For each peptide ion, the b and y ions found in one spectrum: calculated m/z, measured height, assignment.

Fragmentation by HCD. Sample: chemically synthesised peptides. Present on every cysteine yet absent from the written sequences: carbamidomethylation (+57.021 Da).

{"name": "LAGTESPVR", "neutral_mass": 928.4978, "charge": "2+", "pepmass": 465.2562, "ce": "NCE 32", "mz": [745.384, 185.128, 816.421, 458.272, 175.119, 587.315, 371.240, 242.150, 688.362, 343.198, 274.187, 344.685, 373.196, 229.640, 472.240], "intensity": [999, 516, 371, 290, 285, 213, 92, 85, 62, 51, 37, 19, 9, 7, 5], "ion": ["y7", "b2", "y8", "y4", "y1", "y5", "y3", "b3", "y6", "b4", "y2", "y6 2+", "y7 2+", "y4 2+", "b5"]}

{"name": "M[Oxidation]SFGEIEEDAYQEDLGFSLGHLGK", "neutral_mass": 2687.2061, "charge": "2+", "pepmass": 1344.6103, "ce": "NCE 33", "mz": [511.299, 382.143, 711.415, 915.505, 235.075, 317.218, 454.277, 1143.616, 624.383, 568.207, 1028.589, 1563.780, 1272.658, 439.165, 1400.717, 204.134], "intensity": [999, 839, 805, 799, 696, 511, 415, 388, 383, 377, 376, 298, 246, 234, 189, 172], "ion": ["y5", "b3", "y7", "y9", "b2", "y3", "y4", "y11", "y6", "b5", "y10", "y14", "y12", "b4", "y13", "y2"]}

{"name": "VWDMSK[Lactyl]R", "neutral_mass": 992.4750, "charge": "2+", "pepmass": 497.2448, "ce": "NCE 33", "mz": [708.334, 593.308, 894.414, 175.119, 462.267, 286.155, 401.182, 375.235, 447.711], "intensity": [999, 334, 259, 130, 112, 83, 45, 23, 11], "ion": ["y5", "y4", "y6", "y1", "y3", "b2", "b3", "y2", "y6 2+"]}